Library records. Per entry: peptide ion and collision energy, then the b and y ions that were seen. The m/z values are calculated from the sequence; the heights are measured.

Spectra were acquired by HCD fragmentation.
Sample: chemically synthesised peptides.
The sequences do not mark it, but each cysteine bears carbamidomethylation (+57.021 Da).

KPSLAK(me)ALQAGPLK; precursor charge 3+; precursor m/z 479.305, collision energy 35
147.113(39)(y1) 157.097(9)(b3^2+) 226.155(11)(b2) 260.197(3)(y2) 357.250(16)(y3) 414.271(16)(y4)
476.303(21)(b9^2+) 485.308(16)(y5) 505.821(10)(y10^2+) 540.332(14)(b11^2+) 562.364(14)(y11^2+) 588.859(5)(b12^2+)
605.880(45)(y12^2+) 613.367(3)(y6) 639.419(3)(b6) 645.401(10)(b13^2+) 654.406(100)(y13^2+) 726.451(9)(y7)
797.488(18)(y8) 939.599(5)(y9) 1010.636(5)(y10) 1079.657(4)(b11) 1210.752(3)(y12)

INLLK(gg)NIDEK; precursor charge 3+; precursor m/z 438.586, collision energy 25
147.113(17)(y1) 228.134(100)(b2) 252.637(3)(y4^2+) 276.155(59)(y2) 309.658(2)(y5^2+) 341.218(58)(b3)
348.724(4)(b5^2+) 391.182(80)(y3) 405.745(2)(b6^2+) 430.727(30)(y6^2+) 454.302(13)(b4) 487.269(50)(y7^2+)
504.266(32)(y4) 519.801(1)(b8^2+) 543.811(80)(y8^2+) 600.833(63)(y9^2+) 618.309(83)(y5) 696.440(10)(b5)
810.483(8)(b6) 860.447(44)(y6) 973.531(30)(y7) 1086.615(1)(y8)

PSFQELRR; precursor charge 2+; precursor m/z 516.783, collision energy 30
175.119(100)(y1) 185.092(29)(b2) 424.741(43)(y6^2+) 444.304(29)(y3) 468.257(43)(y7^2+) 701.405(14)(y5)
858.447(57)(b7)

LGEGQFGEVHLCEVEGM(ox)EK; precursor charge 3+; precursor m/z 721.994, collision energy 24
147.113(2)(y1) 171.113(23)(b2) 300.155(20)(b3) 357.177(7)(b4) 423.191(2)(y3) 480.212(7)(y4)
485.235(11)(b5) 527.751(7)(b10^2+) 555.744(3)(y9^2+) 584.293(3)(b11^2+) 609.255(5)(y5) 624.273(13)(y10^2+)
632.304(6)(b6) 673.808(23)(y11^2+) 689.325(1)(b7) 708.323(5)(y6) 728.830(2)(b13^2+) 738.329(7)(y12^2+)
766.840(82)(y13^2+) 778.364(1)(b14^2+) 818.368(3)(b8) 837.366(5)(y7) 840.374(100)(y14^2+) 842.885(1)(b15^2+)
904.403(14)(y15^2+) 917.436(2)(b9) 932.914(72)(y16^2+) 997.435(24)(y17^2+) 1025.946(57)(y18^2+) 1054.495(3)(b10)
1110.481(7)(y9) 1247.539(4)(y10) 1346.608(1)(y11)

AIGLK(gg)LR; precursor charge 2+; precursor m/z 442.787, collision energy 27
185.128(14)(b2) 242.150(6)(b3) 288.203(6)(y2) 322.216(3)(y4^2+) 350.727(8)(y5^2+) 407.269(8)(y6^2+)
530.341(13)(y3) 643.425(6)(y4) 700.446(100)(y5)

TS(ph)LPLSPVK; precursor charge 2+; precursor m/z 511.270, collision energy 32
147.113(8)(y1) 246.181(1)(y2) 269.053(3)(b2) 320.705(26)(y6^2+) 343.234(15)(y3) 430.266(12)(y4)
543.350(7)(y5) 640.403(100)(y6) 753.487(5)(y7)

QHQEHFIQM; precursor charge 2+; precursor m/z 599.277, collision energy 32
150.058(52)(y1) 266.125(29)(b2) 278.117(100)(y2) 330.646(36)(b5^2+) 391.201(21)(y3) 394.183(21)(b3)
404.180(57)(b6^2+) 460.722(52)(b7^2+) 523.226(21)(b4) 524.752(17)(b8^2+) 660.285(62)(b5) 675.328(21)(y5)
807.353(74)(b6) 920.437(50)(b7) 932.429(17)(y7)

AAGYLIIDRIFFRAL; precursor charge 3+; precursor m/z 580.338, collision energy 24
143.081(22)(b2) 200.103(7)(b3) 363.166(7)(b4) 461.785(3)(y7^2+) 476.250(6)(b5) 487.277(1)(b9^2+)
506.309(2)(y4) 519.298(4)(y8^2+) 575.840(20)(y9^2+) 589.334(2)(b6) 632.382(47)(y10^2+) 653.377(3)(y5)
688.924(57)(y11^2+) 770.456(13)(y12^2+) 798.967(100)(y13^2+) 834.485(12)(y14^2+)

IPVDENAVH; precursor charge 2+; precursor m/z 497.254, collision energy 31
156.077(68)(y1) 211.144(12)(b2) 255.145(8)(y2) 326.182(4)(y3) 440.225(6)(y4) 440.712(100)(y8^2+)
569.268(9)(y5) 684.295(62)(y6) 739.362(4)(b7) 783.363(42)(y7) 880.416(23)(y8)

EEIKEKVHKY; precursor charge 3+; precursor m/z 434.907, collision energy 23
182.081(29)(y1) 224.121(3)(y3^2+) 259.092(13)(b2) 273.655(16)(y4^2+) 310.176(12)(y2) 337.703(8)(y5^2+)
402.224(7)(y6^2+) 447.235(20)(y3) 466.272(27)(y7^2+) 497.272(11)(b8^2+) 522.814(73)(y8^2+) 546.303(11)(y4)
561.319(100)(b9^2+) 587.335(14)(y9^2+) 629.314(4)(b5)

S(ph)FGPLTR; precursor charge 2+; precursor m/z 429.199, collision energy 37
175.119(22)(y1) 243.655(18)(y4^2+) 272.166(1)(y5^2+) 276.167(14)(y2) 315.074(3)(b2) 389.251(22)(y3)
486.303(100)(y4) 543.325(62)(y5) 690.393(9)(y6)

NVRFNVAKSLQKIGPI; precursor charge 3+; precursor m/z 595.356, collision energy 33
132.102(17)(y1) 214.119(7)(b2) 229.155(100)(y2) 286.176(32)(y3) 316.169(14)(b5^2+) 365.703(11)(b6^2+)
399.260(5)(y4) 492.316(18)(y9^2+) 508.785(33)(b9^2+) 517.288(4)(b4) 527.355(18)(y5) 527.835(5)(y10^2+)
565.327(9)(b10^2+) 631.331(50)(b5) 655.414(25)(y6) 693.404(19)(b12^2+) 730.399(48)(b6) 749.946(17)(b13^2+)
768.498(12)(y7) 778.457(17)(b14^2+) 801.437(84)(b7) 855.530(35)(y8) 929.532(19)(b8) 983.625(13)(y9)

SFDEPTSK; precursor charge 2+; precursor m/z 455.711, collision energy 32
147.113(4)(y1) 234.145(24)(y2) 235.108(18)(b2) 335.193(9)(y3) 350.135(6)(b3) 412.195(4)(y7^2+)
432.245(92)(y4) 561.288(20)(y5) 676.315(100)(y6) 823.383(5)(y7)

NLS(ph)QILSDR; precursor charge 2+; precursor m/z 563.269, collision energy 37
175.119(47)(y1) 228.134(29)(b2) 290.146(8)(y2) 377.178(45)(y3) 395.133(2)(b3) 490.262(100)(y4)
603.346(56)(y5) 731.405(52)(y6) 898.403(8)(y7)